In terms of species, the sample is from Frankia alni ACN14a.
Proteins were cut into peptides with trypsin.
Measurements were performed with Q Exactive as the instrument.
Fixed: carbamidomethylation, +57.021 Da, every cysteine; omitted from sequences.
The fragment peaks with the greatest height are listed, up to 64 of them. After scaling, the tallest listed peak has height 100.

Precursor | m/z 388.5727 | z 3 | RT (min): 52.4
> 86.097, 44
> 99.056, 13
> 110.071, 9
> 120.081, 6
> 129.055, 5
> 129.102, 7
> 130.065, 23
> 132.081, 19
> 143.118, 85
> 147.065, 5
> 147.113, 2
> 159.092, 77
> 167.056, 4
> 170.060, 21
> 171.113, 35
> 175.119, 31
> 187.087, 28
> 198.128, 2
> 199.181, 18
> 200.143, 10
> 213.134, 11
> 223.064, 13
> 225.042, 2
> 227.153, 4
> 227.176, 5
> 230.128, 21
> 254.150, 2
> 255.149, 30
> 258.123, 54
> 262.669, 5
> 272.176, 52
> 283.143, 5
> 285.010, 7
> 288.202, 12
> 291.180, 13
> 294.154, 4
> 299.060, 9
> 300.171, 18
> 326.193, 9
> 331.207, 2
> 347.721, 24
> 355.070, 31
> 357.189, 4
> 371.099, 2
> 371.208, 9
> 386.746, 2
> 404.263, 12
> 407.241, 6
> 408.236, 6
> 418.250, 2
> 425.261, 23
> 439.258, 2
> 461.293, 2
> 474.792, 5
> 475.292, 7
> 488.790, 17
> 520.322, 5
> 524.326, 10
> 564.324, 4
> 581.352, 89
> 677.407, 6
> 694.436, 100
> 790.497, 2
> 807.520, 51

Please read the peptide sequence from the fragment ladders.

The neutral mass is 1162.696 Da for the 3+ precursor at m/z 388.5727.

For the y series, read from the C-terminus and start from water plus a proton (19.018):
y1 175.119: +156.101 = R
y2 288.202: +113.083 = L/I
y3 425.261: +137.059 = H
y4 524.326: +99.065 = V
y5 581.352: +57.026 = G
y6 694.436: +113.084 = L/I
y7 807.520: +113.084 = L/I
Final y -> MH+: 356.18 = a gap, left open

The b-ion series, read from the N-terminus, with a start of 1.007 (one proton):
b2 171.113: +170.106 = possibly A + V, or G + L/I
b3 357.189: +186.076 = W

That gives (170.106 Da)WLLGVHLR; these steps do not settle the rest. L = Leu or Ile.

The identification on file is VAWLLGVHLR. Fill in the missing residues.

170.106: VA, 170.106 by calculation
The whole peptide comes to 1162.697 Da, against 1162.696 measured.

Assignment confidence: 0.99
Labelled peaks: 175.119: y1; 288.202: y2; 425.261: y3; 213.134: y3++; 524.326: y4; 262.669: y4++; 581.352: y5; 291.180: y5++; 694.436: y6; 347.721: y6++; 807.520: y7; 404.263: y7++; 171.113: b2; 357.189: b3; 408.236: y3-NH3; 564.324: y5-NH3; 677.407: y6-NH3; 790.497: y7-NH3; 488.790: y8-NH3++; 143.118: a2; 199.181: internal LL-CO; 227.176: internal LL; 230.128: internal AW-CO; 258.123: internal AW; 272.176: internal WL-CO; 294.154: internal GVH; 300.171: internal WL; 371.208: internal AWL; 407.241: internal LGVH; 86.097: imm(L/I); 110.071: imm(H); 159.092: imm(W)